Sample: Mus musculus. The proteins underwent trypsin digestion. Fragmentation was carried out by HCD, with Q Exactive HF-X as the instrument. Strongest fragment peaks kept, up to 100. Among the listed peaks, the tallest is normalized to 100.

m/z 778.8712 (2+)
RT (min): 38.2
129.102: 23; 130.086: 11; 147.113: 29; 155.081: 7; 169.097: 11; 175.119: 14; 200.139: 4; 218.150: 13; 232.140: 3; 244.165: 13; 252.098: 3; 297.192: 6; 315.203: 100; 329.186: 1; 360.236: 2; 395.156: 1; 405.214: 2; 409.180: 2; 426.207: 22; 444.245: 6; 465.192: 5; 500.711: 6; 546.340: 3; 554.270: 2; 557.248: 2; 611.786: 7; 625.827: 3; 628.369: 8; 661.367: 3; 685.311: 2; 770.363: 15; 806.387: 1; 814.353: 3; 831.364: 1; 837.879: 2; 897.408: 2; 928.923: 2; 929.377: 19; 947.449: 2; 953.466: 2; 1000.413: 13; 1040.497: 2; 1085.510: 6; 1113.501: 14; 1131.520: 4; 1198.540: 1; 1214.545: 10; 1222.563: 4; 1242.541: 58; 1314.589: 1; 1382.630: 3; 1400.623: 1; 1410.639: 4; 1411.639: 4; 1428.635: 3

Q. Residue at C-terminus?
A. Residue: lysine (K).

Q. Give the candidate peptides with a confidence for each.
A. RGPDQMEDALEPAK
Confidence in the match: confident, 99%
Could also be: none

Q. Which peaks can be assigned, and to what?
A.
- 315.203: y3
- 1242.541: b11
- 147.113: y1
- 129.102: y1-H2O
- 426.207: b4
- 929.377: b8
- 770.363: precursor-NH3 2+
- 1113.501: b10
- 1000.413: b9
- 218.150: y2
- 169.097: internal-PA
- 130.086: y1-NH3
- 1214.545: a11
- 628.369: y6
- 155.081: internal-GP
- 444.245: y4
- 297.192: y3-H2O
- 1085.510: a10
- 500.711: b9 2+
- 465.192: b8 2+
- 1131.520: y10
- 1411.639: b13 isotope
- 200.139: y2-H2O
- 1410.639: b13
- 814.353: b7
- 1382.630: y13-H2O
- 554.270: b5
- 685.311: b6
- 557.248: b10 2+
- 409.180: b4-NH3
- 1400.623: y13

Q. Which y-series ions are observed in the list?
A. y1, y2, y3, y4, y6, y10 and y13.

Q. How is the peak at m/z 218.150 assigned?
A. The annotation at m/z 218.150 is y2, which stands for the last 2 residues (AK), charge 1+.